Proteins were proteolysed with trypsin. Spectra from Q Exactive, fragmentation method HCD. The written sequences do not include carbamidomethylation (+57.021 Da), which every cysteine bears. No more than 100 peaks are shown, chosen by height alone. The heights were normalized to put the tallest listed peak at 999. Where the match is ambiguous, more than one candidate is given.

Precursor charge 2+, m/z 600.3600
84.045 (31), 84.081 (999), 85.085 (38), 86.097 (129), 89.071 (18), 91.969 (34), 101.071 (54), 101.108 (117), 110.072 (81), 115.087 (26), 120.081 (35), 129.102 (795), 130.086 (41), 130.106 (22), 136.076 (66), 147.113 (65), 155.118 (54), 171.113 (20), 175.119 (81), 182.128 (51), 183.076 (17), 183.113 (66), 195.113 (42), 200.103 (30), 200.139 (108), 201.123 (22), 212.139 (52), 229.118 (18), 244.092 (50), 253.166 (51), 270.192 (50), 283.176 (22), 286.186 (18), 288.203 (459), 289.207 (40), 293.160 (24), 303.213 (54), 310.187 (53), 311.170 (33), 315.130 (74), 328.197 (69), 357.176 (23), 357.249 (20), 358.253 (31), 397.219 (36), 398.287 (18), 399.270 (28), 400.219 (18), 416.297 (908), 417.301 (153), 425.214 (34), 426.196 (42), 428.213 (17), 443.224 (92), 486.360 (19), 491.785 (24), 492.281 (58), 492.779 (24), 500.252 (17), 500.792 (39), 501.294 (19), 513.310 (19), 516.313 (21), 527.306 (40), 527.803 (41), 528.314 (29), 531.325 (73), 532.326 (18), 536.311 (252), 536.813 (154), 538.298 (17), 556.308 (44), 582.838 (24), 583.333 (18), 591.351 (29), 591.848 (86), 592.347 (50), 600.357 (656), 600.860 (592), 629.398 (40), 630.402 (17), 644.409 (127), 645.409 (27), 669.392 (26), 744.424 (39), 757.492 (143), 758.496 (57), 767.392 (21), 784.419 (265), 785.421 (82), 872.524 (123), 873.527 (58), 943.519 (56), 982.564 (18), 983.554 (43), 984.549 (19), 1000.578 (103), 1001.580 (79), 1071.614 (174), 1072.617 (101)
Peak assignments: 147.11 [y1], 303.21 [y2], 416.30 [y3], 531.33 [y4], 644.41 [y5], 757.49 [y6], 872.52 [y7], 1000.58 [y8], 500.79 [y8²⁺], 1071.61 [y9], 536.31 [y9²⁺], 200.14 [b2], 328.20 [b3], 443.22 [b4], 556.31 [b5], 669.39 [b6], 784.42 [b7], 527.31 [b9²⁺], 129.10 [y1-H2O], 130.09 [y1-NH3], 286.19 [y2-NH3], 398.29 [y3-H2O], 399.27 [y3-NH3], 513.31 [y4-H2O], 982.56 [y8-H2O], 983.55 [y8-NH3], 491.79 [y8-H2O²⁺], 492.28 [y8-NH3²⁺], 527.80 [y9-NH3²⁺], 182.13 [b2-H2O], 183.11 [b2-NH3], 310.19 [b3-H2O], 311.17 [b3-NH3], 425.21 [b4-H2O], 426.20 [b4-NH3], 538.30 [b5-H2O], 767.39 [b7-NH3], 101.11 [a1], 528.31 [a5], 591.35 [parent-H2O²⁺], 591.85 [parent-NH3²⁺], 600.36 [parent²⁺], 200.10 [int. AQ], 201.12 [int. DI-CO], 229.12 [int. DI], 244.09 [int. QD], 270.19 [int. IR], 315.13 [int. AQD], 357.18 [int. QDI], 428.21 [int. AQDI], 84.05 [imm(Q-NH3)], 84.08 [imm(K-NH3)], 86.10 [imm(L/I)], 101.07 [imm(Q)], 85.09 [imm(K-NH3) M+1], 130.11 [y1-H2O M+1], 417.30 [y3 M+1], 492.78 [y8-NH3²⁺ M+1], 501.29 [y8²⁺ M+1], 532.33 [y4 M+1], 536.81 [y9²⁺ M+1], 592.35 [parent-NH3²⁺ M+1], 600.86 [parent²⁺ M+1], 645.41 [y5 M+1], 758.50 [y6 M+1], 785.42 [b7 M+1], 873.53 [y7 M+1], 984.55 [y8-NH3 M+1], 1001.58 [y8 M+1], 1072.62 [y9 M+1]
Putative peptide: KAQDILDIRK (prob. 99%)
Modified residues: none
Chemical formula: C52H94N16O16
Error: +1.7 ppm
Share of listed intensity explained: 84%
Neutral mass: 1198.705 Da